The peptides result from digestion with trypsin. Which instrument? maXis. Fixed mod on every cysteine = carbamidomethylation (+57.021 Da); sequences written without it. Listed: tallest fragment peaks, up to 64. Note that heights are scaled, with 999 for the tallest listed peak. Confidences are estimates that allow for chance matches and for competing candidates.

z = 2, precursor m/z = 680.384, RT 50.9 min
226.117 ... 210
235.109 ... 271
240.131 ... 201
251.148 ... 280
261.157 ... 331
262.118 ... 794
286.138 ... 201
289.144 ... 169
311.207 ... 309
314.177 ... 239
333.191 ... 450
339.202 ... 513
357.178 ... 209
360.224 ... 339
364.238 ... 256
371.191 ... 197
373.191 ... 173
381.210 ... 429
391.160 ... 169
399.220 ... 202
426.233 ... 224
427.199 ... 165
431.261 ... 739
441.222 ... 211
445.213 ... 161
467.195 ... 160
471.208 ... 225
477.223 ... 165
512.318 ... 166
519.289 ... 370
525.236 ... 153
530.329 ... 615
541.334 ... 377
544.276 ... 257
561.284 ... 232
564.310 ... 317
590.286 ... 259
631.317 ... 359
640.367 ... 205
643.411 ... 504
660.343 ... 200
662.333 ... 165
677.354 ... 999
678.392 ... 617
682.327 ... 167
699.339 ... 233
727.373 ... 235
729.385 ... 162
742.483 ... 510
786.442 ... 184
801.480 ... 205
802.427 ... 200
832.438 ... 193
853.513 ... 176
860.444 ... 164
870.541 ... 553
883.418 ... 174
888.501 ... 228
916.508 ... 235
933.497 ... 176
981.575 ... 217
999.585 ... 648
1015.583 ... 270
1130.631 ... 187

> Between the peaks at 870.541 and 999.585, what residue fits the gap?
Gap of 129.044 observed, consistent with residue mass 129.043 for glutamate (E).

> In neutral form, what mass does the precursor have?
1358.753 Da, calculated as (m/z − 1.00728) × 2.

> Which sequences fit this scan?
GFGVEQVIVAVNK
ID confidence: high, 99%

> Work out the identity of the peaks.
y2 at 261.157 | y3 at 360.224 | y4 at 431.261 | y5 at 530.329 | y6 at 643.411 | y7 at 742.483 | y8 at 870.541 | y9 at 999.585 | b3 at 262.118 | y8-NH3 at 853.513 | y9-H2O at 981.575 | b7-H2O at 699.339 | internal-GVE at 286.138 | internal-VEQ at 357.178